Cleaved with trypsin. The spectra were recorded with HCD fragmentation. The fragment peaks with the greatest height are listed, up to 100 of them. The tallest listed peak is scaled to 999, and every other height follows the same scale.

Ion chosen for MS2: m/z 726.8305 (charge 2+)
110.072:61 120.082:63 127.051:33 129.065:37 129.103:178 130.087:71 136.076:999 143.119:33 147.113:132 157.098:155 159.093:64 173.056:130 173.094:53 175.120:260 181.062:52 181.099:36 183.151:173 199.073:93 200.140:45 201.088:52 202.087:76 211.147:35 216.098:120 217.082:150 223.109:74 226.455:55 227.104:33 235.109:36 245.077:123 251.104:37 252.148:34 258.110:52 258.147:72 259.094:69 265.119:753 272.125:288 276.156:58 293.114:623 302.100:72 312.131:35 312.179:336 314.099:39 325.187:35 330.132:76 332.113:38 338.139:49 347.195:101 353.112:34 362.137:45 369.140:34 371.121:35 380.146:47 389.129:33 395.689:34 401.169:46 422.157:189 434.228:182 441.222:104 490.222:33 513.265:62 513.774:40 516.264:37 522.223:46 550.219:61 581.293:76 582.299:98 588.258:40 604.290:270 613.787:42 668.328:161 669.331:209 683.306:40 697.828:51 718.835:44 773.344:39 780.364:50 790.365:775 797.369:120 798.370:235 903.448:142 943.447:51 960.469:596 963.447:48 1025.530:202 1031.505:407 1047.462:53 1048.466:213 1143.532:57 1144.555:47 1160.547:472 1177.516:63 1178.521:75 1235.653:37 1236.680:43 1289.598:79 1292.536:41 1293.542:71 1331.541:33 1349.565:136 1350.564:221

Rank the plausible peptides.
YEEAGIWYEHR [99%]

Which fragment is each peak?
110.072  Imm-H
129.065  int. AG
136.076  Imm-Y
159.093  Imm-W
173.094  int. EA-CO
175.120  y1
201.088  int. EA
258.110  int. EAG
259.094  int. EE
265.119  a2
293.114  b2
312.179  y2
330.132  int. EEA
395.689  y5(2+)
422.157  b3
441.222  y3
516.264  y8(2+)
522.223  a5
550.219  b5
604.290  y4
773.344  y5-NH3
790.365  y5
903.448  y6
943.447  y7-NH3
960.469  y7
1031.505  y8
1143.532  y9-NH3
1160.547  y9
1289.598  y10

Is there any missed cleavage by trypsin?
Missed cleavages: none.